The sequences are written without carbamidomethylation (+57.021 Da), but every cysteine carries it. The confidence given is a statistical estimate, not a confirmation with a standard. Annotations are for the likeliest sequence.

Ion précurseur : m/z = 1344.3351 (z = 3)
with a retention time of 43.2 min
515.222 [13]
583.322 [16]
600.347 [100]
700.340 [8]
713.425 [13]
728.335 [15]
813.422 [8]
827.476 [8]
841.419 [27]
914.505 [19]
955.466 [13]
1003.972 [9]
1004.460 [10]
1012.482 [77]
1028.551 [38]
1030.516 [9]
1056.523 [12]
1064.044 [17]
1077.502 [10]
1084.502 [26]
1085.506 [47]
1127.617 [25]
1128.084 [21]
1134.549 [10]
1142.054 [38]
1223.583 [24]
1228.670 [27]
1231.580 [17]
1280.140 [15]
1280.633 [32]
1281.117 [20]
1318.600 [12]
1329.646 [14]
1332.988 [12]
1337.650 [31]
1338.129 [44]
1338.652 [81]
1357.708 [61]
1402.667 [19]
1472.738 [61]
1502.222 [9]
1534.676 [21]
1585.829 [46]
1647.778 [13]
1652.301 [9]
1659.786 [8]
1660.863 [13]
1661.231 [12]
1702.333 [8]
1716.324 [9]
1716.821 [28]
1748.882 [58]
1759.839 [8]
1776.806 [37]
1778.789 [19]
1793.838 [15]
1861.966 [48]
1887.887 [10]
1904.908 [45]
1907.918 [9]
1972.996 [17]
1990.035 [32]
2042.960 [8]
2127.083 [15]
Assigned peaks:
600.347  y(5)
713.425  y(6)
827.476  y(7)
914.505  y(8)
1028.551  y(9)
1127.617  y(10)
1228.670  y(11)
1357.708  y(12)
1472.738  y(13)
1585.829  y(14)
1748.882  y(15)
1861.966  y(16)
1990.035  y(17)
2127.083  y(18)
1064.044  y(18)++
1128.084  y(19)++
515.222  b(4)
728.335  b(6)
841.419  b(7)
955.466  b(8)
1084.502  b(9)
1231.580  b(10)
1318.600  b(11)
1534.676  b(13)
1647.778  b(14)
1776.806  b(15)
1904.908  b(16)
1085.506  b(18)++
1142.054  b(19)++
1223.583  b(20)++
1280.140  b(21)++
1337.650  b(22)++
1502.222  b(25)++
1659.786  b(28)++
1716.324  b(29)++
583.322  y(5)-NH3
1972.996  y(17)-NH3
1887.887  b(16)-NH3
1012.482  b(17)-H2O++
700.340  a(6)
813.422  a(7)
1338.652  precursor-NH3+++
1280.633  b(21)++ M+1
1716.821  b(29)++ M+1
Ranked matches: {"RDNENVINEFSSELEKHQLYIDETVNSNIPTNLR": 0.99}
Mods: none
Monoisotopic mass: 4029.9668 Da
Mass error: +4.1 ppm
Intensity explained: 83%
Cleavages seen: 24 of 33
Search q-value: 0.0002
Neutral mass: 4029.983 Da
Order taken from the database: R1-E4, N5-V6, S12-E13, P30-R34

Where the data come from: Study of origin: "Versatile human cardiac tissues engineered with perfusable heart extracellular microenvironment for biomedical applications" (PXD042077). The specimen is from Sus scrofa domesticus. Sample details: material: decellularized heart extracellular matrix hydrogel. Peptides were generated by digestion with trypsin. The instrument was Q Exactive HF, and the fragmentation method was HCD.